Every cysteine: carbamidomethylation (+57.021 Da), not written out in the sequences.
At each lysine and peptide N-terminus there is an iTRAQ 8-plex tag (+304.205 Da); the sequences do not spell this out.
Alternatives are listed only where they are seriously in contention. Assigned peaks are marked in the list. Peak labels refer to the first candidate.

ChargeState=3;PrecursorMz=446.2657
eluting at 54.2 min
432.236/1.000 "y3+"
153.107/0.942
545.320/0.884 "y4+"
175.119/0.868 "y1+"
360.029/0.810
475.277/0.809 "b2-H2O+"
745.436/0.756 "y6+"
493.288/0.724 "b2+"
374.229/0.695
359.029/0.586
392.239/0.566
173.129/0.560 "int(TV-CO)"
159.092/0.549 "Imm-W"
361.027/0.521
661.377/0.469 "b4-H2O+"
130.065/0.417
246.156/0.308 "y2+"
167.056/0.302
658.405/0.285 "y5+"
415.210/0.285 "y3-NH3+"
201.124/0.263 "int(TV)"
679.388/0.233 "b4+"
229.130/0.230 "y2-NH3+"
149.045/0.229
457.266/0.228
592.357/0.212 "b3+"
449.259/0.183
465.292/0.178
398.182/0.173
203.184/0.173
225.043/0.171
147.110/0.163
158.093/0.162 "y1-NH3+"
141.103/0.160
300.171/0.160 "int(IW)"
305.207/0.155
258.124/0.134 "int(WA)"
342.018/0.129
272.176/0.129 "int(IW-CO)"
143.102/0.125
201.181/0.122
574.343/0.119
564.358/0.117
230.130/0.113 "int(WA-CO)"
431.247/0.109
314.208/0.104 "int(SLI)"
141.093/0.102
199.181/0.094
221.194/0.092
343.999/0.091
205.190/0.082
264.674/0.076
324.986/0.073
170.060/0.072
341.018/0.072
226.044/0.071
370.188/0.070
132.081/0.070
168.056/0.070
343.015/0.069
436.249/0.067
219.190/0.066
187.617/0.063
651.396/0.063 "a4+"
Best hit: STVSLIWAR, very strong, 99%
Mods: only the fixed ones | Formula: C54[13C]7H101N16[15N]O16 | Calculated monoisotopic mass: 1335.7817 Da | Matched intensity: 52% | Backbone bonds with an ion: 7 of 8 | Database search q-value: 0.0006 | Observed mass: 1335.775 Da | Order taken from the database: S1-T2

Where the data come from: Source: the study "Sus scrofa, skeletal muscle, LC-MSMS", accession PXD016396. Organism: Sus scrofa domesticus. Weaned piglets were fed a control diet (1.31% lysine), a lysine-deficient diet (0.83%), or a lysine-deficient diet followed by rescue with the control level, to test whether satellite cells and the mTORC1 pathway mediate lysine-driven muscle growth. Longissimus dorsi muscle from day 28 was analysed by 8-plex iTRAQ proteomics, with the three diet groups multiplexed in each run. Recorded for this sample: run type: fraction series; strain: Duroc x Landrace x Large White crossbred; material: longissimus dorsi skeletal muscle; multiplexed diets: control (1.31% lysine), lysine deficiency (0.83% lysine), lysine rescue, pooled reference; fraction: 14. Digestion: trypsin. Mass spectrometer: Orbitrap Fusion. Fragmentation method: HCD.